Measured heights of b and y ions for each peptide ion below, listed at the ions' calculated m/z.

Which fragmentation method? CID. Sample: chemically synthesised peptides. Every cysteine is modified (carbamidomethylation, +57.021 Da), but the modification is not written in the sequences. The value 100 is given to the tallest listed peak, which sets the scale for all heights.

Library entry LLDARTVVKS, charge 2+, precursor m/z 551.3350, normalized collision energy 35
868.525:100(b8) 769.457:26(b7) 875.495:19(y8) 498.814:16(b9++) 380.737:15(y7++)
234.145:13(y2) 494.793:13(y9++) 438.251:12(y8++) 533.329:11(y5) 760.468:10(y7)
227.175:7(b2) 342.202:5(b3) 333.213:5(y3) 569.341:3(b5) 385.232:2(b7++)
670.388:2(b6) 689.430:2(y6) 434.766:2(b8++) 996.620:1(b9) 988.579:1(y9)
432.282:1(y4) 413.239:1(b4) 285.174:1(b5++) 335.698:1(b6++) 267.168:1(y5++)
345.219:1(y6++)

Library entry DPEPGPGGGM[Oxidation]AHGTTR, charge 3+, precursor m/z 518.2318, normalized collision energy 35
342.130:100(b3) 480.719:24(y10++) 213.087:23(b2) 670.804:10(y14++) 434.236:7(y4)
496.204:6(b5) 571.295:3(y5) 642.332:2(y6) 560.230:2(b12++) 439.182:2(b4)
286.151:2(y5++) 639.264:2(b14++) 395.187:1(y7++) 321.670:1(y6++) 377.214:1(y3)
903.410:1(y9) 650.278:1(b7) 276.167:1(y2) 846.389:1(y8) 588.741:1(b13++)
719.331:1(y15++) 689.788:1(b15++) 960.432:1(y10) 175.119:1(y1) 789.367:1(y7)
593.257:1(b6) 764.321:1(b9) 982.393:1(b11) 911.356:1(b10) 707.299:1(b8)
217.622:1(y4++) 1057.484:1(y11) 1114.506:1(y12) 189.111:1(y3++)

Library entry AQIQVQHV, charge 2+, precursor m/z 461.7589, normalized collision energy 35
723.415:100(y6) 200.103:56(b2) 610.331:53(y5) 482.272:29(y4) 313.187:22(b3)
383.204:14(y3) 255.145:13(y2) 540.314:12(b5) 403.219:12(b7++) 362.211:10(y6++)
441.246:10(b4) 668.373:7(b6) 426.240:4(y7++) 805.432:1(b7) 305.669:1(y5++)
851.473:1(y7)

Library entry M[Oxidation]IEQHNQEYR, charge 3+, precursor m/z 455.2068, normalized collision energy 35
552.247:100(y8++) 608.789:27(y9++) 338.182:22(y2) 487.726:17(y7++) 513.719:13(b8++)
261.127:12(b2) 423.696:11(y6++) 467.225:10(y3) 390.169:9(b3) 595.251:8(b9++)
595.283:8(y4) 709.326:6(y5) 355.167:5(y5++) 385.169:4(b6++) 655.287:4(b5)
234.116:4(y3++) 298.145:2(y4++) 328.147:2(b5++) 846.385:1(y6) 518.228:1(b4)
769.330:1(b6) 175.119:1(y1) 897.388:1(b7) 974.444:1(y7)